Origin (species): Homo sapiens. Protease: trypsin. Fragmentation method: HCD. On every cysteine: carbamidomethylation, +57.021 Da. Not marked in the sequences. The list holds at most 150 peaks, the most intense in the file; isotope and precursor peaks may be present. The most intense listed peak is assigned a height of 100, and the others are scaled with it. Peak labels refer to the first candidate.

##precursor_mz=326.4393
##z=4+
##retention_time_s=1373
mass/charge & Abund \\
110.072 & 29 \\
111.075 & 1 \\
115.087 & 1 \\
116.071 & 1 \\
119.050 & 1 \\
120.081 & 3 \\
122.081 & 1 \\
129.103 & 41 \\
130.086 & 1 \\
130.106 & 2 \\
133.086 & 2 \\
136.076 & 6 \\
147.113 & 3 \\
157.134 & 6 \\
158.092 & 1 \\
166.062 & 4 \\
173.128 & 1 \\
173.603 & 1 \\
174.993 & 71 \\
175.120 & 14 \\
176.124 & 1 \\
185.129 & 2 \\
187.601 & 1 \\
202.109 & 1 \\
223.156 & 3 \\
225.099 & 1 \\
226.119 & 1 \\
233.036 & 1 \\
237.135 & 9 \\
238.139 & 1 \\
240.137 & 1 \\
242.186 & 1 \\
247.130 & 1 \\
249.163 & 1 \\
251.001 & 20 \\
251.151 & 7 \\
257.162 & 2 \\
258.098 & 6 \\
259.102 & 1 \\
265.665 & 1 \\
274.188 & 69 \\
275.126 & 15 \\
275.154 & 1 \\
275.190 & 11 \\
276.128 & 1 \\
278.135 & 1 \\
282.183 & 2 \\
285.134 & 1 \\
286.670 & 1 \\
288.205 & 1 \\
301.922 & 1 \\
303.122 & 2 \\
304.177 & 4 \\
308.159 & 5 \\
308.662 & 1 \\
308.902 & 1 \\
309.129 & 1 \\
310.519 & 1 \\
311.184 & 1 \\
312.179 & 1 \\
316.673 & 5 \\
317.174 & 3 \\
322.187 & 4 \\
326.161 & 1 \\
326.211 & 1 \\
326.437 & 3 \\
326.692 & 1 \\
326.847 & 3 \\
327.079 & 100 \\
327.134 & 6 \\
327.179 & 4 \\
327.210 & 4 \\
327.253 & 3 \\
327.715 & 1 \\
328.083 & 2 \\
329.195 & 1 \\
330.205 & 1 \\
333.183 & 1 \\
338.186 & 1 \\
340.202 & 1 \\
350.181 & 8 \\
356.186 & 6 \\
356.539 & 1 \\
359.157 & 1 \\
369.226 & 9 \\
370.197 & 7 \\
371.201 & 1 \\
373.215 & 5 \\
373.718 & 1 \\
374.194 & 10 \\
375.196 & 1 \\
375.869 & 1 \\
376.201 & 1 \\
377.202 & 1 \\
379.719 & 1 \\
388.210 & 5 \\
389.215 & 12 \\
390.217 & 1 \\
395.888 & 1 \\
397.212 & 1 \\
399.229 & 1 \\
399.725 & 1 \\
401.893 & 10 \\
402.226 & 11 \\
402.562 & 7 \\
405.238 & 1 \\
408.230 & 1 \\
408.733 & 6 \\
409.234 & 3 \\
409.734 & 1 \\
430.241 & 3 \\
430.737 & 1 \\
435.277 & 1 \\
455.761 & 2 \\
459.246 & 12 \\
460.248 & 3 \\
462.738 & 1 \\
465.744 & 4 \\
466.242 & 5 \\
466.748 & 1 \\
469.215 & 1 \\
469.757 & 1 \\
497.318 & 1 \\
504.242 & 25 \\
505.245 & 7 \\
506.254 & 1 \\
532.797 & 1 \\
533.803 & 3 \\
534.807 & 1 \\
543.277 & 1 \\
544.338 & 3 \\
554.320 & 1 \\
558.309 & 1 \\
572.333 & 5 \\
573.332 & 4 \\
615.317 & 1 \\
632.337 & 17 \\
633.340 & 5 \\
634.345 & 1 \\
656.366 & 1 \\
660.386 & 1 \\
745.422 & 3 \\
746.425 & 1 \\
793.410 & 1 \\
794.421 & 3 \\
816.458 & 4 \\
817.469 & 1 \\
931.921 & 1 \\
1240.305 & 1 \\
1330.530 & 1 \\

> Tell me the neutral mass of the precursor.
With 1.00728 as the proton mass, (m/z − 1.00728) × 4 = 1301.728 Da.

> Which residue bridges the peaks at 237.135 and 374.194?
The gap equals 137.059 and corresponds to histidine (H), which has a residue mass of 137.059.

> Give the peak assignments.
[(175.120, "y1 +R"), (274.188, "y2 +V"), (389.215, "y3 +D"), (504.242, "y4 +D"), (632.337, "y5 +K"), (316.673, "y5^2"), (745.422, "y6 +L"), (373.215, "y6^2"), (816.458, "y7 +A"), (408.733, "y7^2"), (310.519, "y8^3 +L"), (533.803, "y9^2 +H"), (401.893, "y10^3 +H"), (237.135, "b2 +VH"), (374.194, "b3 +H"), (187.601, "b3^2"), (158.092, "y1-NH3"), (257.162, "y2-NH3"), (615.317, "y5-NH3"), (308.159, "y5-NH3^2"), (399.725, "y7-H2O^2"), (356.186, "b3-H2O"), (326.437, "precursor^4"), (157.134, "int. LA-CO"), (185.129, "int. LA"), (223.156, "int. HL-CO"), (242.186, "int. LK"), (247.130, "int. HH-CO"), (251.151, "int. HL"), (275.126, "int. HH"), (322.187, "int. HLA"), (359.157, "int. KDD"), (388.210, "int. HHL"), (459.246, "int. HHLA"), (110.072, "imm. H"), (111.075, "imm. H isotope"), (176.124, "y1 isotope"), (238.139, "b2 isotope"), (275.190, "y2 isotope"), (276.128, "int. HH isotope"), (308.662, "y5-NH3^2 isotope"), (317.174, "y5^2 isotope"), (373.718, "y6^2 isotope"), (375.196, "b3 isotope"), (390.217, "y3 isotope"), (402.226, "y10^3 isotope"), (402.562, "y10^3 2nd isotope"), (409.234, "y7^2 isotope"), (409.734, "y7^2 2nd isotope"), (460.248, "int. HHLA isotope"), (505.245, "y4 isotope"), (633.340, "y5 isotope"), (634.345, "y5 2nd isotope"), (746.425, "y6 isotope"), (817.469, "y7 isotope")]

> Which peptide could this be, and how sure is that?
VHHLALKDDVR
Estimated confidence: 0.99

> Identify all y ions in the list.
y1, y2, y3, y4, y5, y6, y7, y8, y9 and y10.

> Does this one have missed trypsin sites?
1; cleavage was missed after K7.

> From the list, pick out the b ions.
b2 and b3.

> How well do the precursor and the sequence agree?
By calculation the m/z is 326.4374, which means an error of +5.9 ppm.